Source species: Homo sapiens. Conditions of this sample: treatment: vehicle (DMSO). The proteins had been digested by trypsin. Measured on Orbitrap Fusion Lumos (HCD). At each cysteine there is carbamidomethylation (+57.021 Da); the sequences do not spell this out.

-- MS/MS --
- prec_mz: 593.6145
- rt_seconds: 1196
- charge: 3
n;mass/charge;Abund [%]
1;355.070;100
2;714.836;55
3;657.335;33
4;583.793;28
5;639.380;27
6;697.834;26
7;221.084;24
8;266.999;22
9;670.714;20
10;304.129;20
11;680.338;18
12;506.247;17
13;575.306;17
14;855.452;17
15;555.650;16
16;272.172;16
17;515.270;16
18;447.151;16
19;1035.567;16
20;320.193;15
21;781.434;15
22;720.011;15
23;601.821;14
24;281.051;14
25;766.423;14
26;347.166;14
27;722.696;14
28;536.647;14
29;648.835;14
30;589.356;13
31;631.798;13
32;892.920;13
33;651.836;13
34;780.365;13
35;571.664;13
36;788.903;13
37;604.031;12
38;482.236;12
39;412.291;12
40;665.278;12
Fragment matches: -
Best hit: no confident match